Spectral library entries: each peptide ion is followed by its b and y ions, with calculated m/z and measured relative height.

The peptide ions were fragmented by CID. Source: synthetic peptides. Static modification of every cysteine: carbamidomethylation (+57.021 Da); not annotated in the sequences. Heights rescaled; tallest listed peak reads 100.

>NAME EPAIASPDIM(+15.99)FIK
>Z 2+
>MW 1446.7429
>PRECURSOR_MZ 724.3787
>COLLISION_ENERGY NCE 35
(227.103,1)(b2+)  (260.197,1)(y2+)  (298.140,1)(b3+)  (407.265,3)(y3+)  (411.224,4)(b4+)
(440.236,2)(y7++)  (482.261,5)(b5+)  (483.752,1)(y8++)  (519.270,1)(y9++)  (554.301,5)(y4+)
(569.293,3)(b6+)  (575.812,3)(y10++)  (611.331,4)(y11++)  (659.857,1)(y12++)  (666.346,1)(b7+)
(667.385,3)(y5+)  (781.373,1)(b8+)  (782.412,1)(y6+)  (879.464,72)(y7+)  (894.457,1)(b9+)
(966.496,100)(y8+)  (1037.534,87)(y9+)  (1041.492,1)(b10+)  (1150.618,3)(y10+)  (1188.561,1)(b11+)
(1221.655,2)(y11+)  (1301.645,2)(b12+)  (1318.708,1)(y12+)
END

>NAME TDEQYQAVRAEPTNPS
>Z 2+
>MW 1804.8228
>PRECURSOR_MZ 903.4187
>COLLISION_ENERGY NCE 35
(317.146,2)(y3+)  (346.124,1)(b3+)  (418.193,1)(y4+)  (436.217,1)(y8++)  (474.183,2)(b4+)
(515.246,49)(y5+)  (521.270,1)(y10++)  (546.259,1)(b9++)  (585.299,1)(y11++)  (637.246,2)(b5+)
(644.289,5)(y6+)  (646.299,1)(b11++)  (666.831,1)(y12++)  (694.826,1)(b12++)  (715.326,4)(y7+)
(745.350,1)(b13++)  (765.305,3)(b6+)  (795.381,1)(y14++)  (802.371,39)(b14++)  (836.342,4)(b7+)
(850.897,7)(b15++)  (871.427,29)(y8+)  (935.411,12)(b8+)  (970.495,7)(y9+)  (1041.532,8)(y10+)
(1091.512,11)(b9+)  (1162.549,11)(b10+)  (1169.591,5)(y11+)  (1291.591,100)(b11+)  (1332.654,3)(y12+)
(1388.644,1)(b12+)  (1460.713,1)(y13+)  (1489.692,4)(b13+)  (1589.755,1)(y14+)  (1603.735,21)(b14+)
END

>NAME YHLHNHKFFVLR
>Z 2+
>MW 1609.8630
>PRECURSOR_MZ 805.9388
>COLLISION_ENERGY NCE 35
(288.203,3)(y2+)  (301.130,53)(b2+)  (387.271,4)(y3+)  (405.255,1)(y6++)  (414.214,46)(b3+)
(530.806,9)(y8++)  (534.340,22)(y4+)  (539.273,1)(b8++)  (551.273,13)(b4+)  (599.336,18)(y9++)
(655.878,93)(y10++)  (662.341,3)(b10++)  (665.315,23)(b5+)  (681.408,38)(y5+)  (718.883,5)(b11++)
(724.407,36)(y11++)  (809.503,6)(y6+)  (930.469,13)(b7+)  (946.562,55)(y7+)  (1060.605,81)(y8+)
(1077.538,4)(b8+)  (1197.664,100)(y9+)  (1224.606,4)(b9+)  (1310.748,41)(y10+)  (1323.675,6)(b10+)
(1436.759,12)(b11+)  (1447.807,1)(y11+)
END

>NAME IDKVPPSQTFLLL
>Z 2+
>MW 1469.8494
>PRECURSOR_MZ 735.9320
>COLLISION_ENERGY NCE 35
(229.118,1)(b2+)  (245.186,5)(y2+)  (357.213,14)(b3+)  (358.270,3)(y3+)  (369.213,1)(b7++)
(433.243,1)(b8++)  (456.282,60)(b4+)  (483.766,1)(b9++)  (505.338,1)(y4+)  (553.334,7)(b5+)
(557.301,2)(b10++)  (606.386,3)(y5+)  (613.843,15)(b11++)  (621.876,4)(y11++)  (650.387,2)(b6+)
(670.385,73)(b12++)  (679.390,1)(y12++)  (734.445,1)(y6+)  (821.477,1)(y7+)  (865.478,5)(b8+)
(918.529,9)(y8+)  (966.525,3)(b9+)  (1015.582,100)(y9+)  (1113.594,5)(b10+)  (1114.651,11)(y10+)
(1226.678,13)(b11+)  (1242.746,2)(y11+)  (1339.762,1)(b12+)  (1357.773,1)(y12+)
END

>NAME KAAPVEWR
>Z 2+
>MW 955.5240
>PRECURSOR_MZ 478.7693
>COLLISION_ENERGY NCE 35
(175.119,2)(y1+)  (200.139,6)(b2+)  (271.176,13)(b3+)  (295.158,1)(y4++)  (298.674,1)(b6++)
(343.685,14)(y5++)  (361.198,72)(y2+)  (368.229,1)(b4+)  (379.203,14)(y6++)  (391.713,1)(b7++)
(467.298,2)(b5+)  (490.241,4)(y3+)  (589.309,5)(y4+)  (596.340,46)(b6+)  (686.362,97)(y5+)
(757.399,71)(y6+)  (782.420,2)(b7+)  (828.436,100)(y7+)
END

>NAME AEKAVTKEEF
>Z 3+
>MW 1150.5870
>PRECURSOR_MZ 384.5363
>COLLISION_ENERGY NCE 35
(166.086,33)(y1+)  (201.087,11)(b2+)  (250.147,9)(b5++)  (295.129,1)(y2+)  (300.671,9)(b6++)
(327.161,21)(y5++)  (329.182,10)(b3+)  (376.695,13)(y6++)  (400.219,7)(b4+)  (412.213,2)(y7++)
(424.171,8)(y3+)  (429.240,4)(b8++)  (476.261,36)(y8++)  (493.761,100)(b9++)  (499.287,15)(b5+)
(540.782,19)(y9++)  (552.266,14)(y4+)  (600.335,3)(b6+)  (653.314,26)(y5+)  (728.430,1)(b7+)
(752.383,2)(y6+)  (823.420,1)(y7+)  (857.473,1)(b8+)
END

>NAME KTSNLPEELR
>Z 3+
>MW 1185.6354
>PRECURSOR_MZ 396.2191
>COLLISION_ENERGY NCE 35
(144.605,1)(y2++)  (159.095,1)(b3++)  (175.119,2)(y1+)  (209.126,1)(y3++)  (216.116,1)(b4++)
(230.150,1)(b2+)  (272.658,11)(b5++)  (273.648,1)(y4++)  (288.203,4)(y2+)  (317.182,1)(b3+)
(321.184,8)(b6++)  (322.174,100)(y5++)  (378.716,6)(y6++)  (385.706,6)(b7++)  (417.246,5)(y3+)
(431.225,28)(b4+)  (450.227,3)(b8++)  (479.254,1)(y8++)  (506.769,1)(b9++)  (529.777,3)(y9++)
(544.309,39)(b5+)  (546.288,12)(y4+)  (641.362,1)(b6+)  (643.341,37)(y5+)  (756.425,1)(y6+)
(770.404,1)(b7+)  (899.447,1)(b8+)
END

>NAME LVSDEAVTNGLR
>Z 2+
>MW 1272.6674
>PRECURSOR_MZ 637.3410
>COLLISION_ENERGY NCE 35
(213.160,14)(b2+)  (288.203,8)(y2+)  (300.192,9)(b3+)  (330.195,5)(y6++)  (345.224,22)(y3+)
(415.219,10)(b4+)  (430.235,3)(y8++)  (459.267,54)(y4+)  (487.749,8)(y9++)  (531.265,31)(y10++)
(544.261,30)(b5+)  (560.315,100)(y5+)  (580.799,19)(y11++)  (615.298,73)(b6+)  (659.383,61)(y6+)
(714.367,42)(b7+)  (730.421,41)(y7+)  (815.415,14)(b8+)  (859.463,13)(y8+)  (929.457,6)(b9+)
(974.490,15)(y9+)  (986.479,25)(b10+)  (1061.522,94)(y10+)  (1099.563,13)(b11+)  (1160.591,1)(y11+)
END

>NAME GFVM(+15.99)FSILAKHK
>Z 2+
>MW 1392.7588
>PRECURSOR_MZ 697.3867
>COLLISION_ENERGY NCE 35
(205.097,9)(b2+)  (284.172,51)(y2+)  (304.166,23)(b3+)  (355.240,6)(y6++)  (412.267,23)(y3+)
(451.201,19)(b4+)  (472.290,7)(y8++)  (483.304,40)(y4+)  (545.807,35)(y9++)  (595.342,65)(y10++)
(596.388,60)(y5+)  (598.269,32)(b5+)  (624.334,38)(b11++)  (668.876,100)(y11++)  (685.301,23)(b6+)
(709.472,24)(y6+)  (796.504,65)(y7+)  (798.385,23)(b7+)  (911.470,23)(b8+)  (943.572,75)(y8+)
(982.507,29)(b9+)  (1090.608,33)(y9+)  (1110.602,13)(b10+)  (1189.676,4)(y10+)  (1247.661,32)(b11+)
END

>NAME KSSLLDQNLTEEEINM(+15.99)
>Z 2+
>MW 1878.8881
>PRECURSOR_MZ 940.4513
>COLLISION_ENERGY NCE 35
(280.096,23)(y2+)  (303.166,1)(b3+)  (393.180,14)(y3+)  (416.250,5)(b4+)  (522.223,10)(y4+)
(529.334,21)(b5+)  (615.322,16)(b11++)  (644.361,29)(b6+)  (651.265,16)(y5+)  (679.844,3)(b12++)
(744.365,26)(b13++)  (772.420,26)(b7+)  (780.308,17)(y6+)  (800.907,16)(b14++)  (857.928,60)(b15++)
(881.356,41)(y7+)  (886.463,19)(b8+)  (994.440,15)(y8+)  (999.547,59)(b9+)  (1100.595,38)(b10+)
(1108.483,19)(y9+)  (1229.637,47)(b11+)  (1236.541,21)(y10+)  (1351.568,20)(y11+)  (1358.680,39)(b12+)
(1464.652,8)(y12+)  (1487.722,32)(b13+)  (1577.736,2)(y13+)  (1600.807,100)(b14+)  (1664.768,2)(y14+)
(1714.849,6)(b15+)
END

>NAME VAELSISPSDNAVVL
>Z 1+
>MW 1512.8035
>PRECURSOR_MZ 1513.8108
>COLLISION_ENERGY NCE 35
(500.271,1)(b5+)  (613.356,3)(b6+)  (630.346,1)(y6+)  (700.388,4)(b7+)  (717.378,2)(y7+)
(797.440,3)(b8+)  (814.430,88)(y8+)  (884.472,4)(b9+)  (901.463,84)(y9+)  (999.499,12)(b10+)
(1014.547,9)(y10+)  (1101.579,15)(y11+)  (1113.542,11)(b11+)  (1184.579,50)(b12+)  (1214.663,11)(y12+)
(1283.648,91)(b13+)  (1343.705,10)(y13+)  (1382.716,100)(b14+)  (1414.742,1)(y14+)
END

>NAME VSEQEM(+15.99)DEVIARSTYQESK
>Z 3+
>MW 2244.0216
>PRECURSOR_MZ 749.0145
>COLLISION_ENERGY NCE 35
(234.145,2)(y2+)  (246.127,1)(y4++)  (316.150,3)(b3+)  (327.658,4)(y5++)  (363.187,3)(y3+)
(378.182,2)(y6++)  (421.698,2)(y7++)  (444.209,7)(b4+)  (491.246,6)(y4+)  (499.749,10)(y8++)
(535.267,22)(y9++)  (573.251,8)(b5+)  (591.809,37)(y10++)  (641.344,27)(y11++)  (654.309,13)(y5+)
(702.327,9)(b12++)  (705.865,23)(y12++)  (720.287,7)(b6+)  (763.378,37)(y13++)  (796.367,3)(b14++)
(835.314,4)(b7+)  (836.896,67)(y14++)  (842.389,6)(y7+)  (877.899,1)(b15++)  (901.417,100)(y15++)
(941.928,4)(b16++)  (964.356,3)(b8+)  (965.447,78)(y16++)  (998.490,6)(y8+)  (1006.449,9)(b17++)
(1063.425,3)(b9+)  (1176.509,1)(b10+)  (1182.611,2)(y10+)  (1247.546,2)(b11+)  (1281.680,1)(y11+)
(1410.722,1)(y12+)  (1754.790,1)(b15+)
END

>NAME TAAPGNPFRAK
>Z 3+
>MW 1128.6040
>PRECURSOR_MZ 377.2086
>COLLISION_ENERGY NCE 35
(147.113,1)(y1+)  (173.092,15)(b2+)  (218.150,1)(y2+)  (244.129,6)(b3+)  (309.690,1)(y5++)
(341.182,1)(b4+)  (366.711,1)(y6++)  (374.251,1)(y3+)  (395.222,1)(y7++)  (398.203,1)(b5+)
(443.748,30)(y8++)  (456.738,1)(b9++)  (479.267,100)(y9++)  (492.257,1)(b10++)  (512.246,1)(b6+)
(514.785,8)(y10++)  (521.319,1)(y4+)  (609.299,1)(b7+)  (618.372,1)(y5+)  (732.415,1)(y6+)
(756.367,1)(b8+)  (789.437,1)(y7+)  (886.489,1)(y8+)
END

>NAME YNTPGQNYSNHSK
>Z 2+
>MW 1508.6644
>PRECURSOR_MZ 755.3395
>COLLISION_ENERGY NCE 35
(234.145,1)(y2+)  (278.114,24)(b2+)  (368.175,2)(y6++)  (371.204,3)(y3+)  (379.161,17)(b3+)
(489.225,6)(y8++)  (517.736,4)(y9++)  (533.235,1)(b5+)  (566.263,89)(y10++)  (572.279,8)(y5+)
(616.786,76)(y11++)  (638.771,1)(b11++)  (661.294,4)(b6+)  (673.808,7)(y12++)  (682.287,9)(b12++)
(735.342,11)(y6+)  (775.337,1)(b7+)  (849.385,11)(y7+)  (938.400,2)(b8+)  (977.444,7)(y8+)
(1025.432,1)(b9+)  (1034.465,13)(y9+)  (1131.518,100)(y10+)  (1139.475,2)(b10+)  (1232.565,10)(y11+)
(1276.534,11)(b11+)  (1363.566,2)(b12+)
END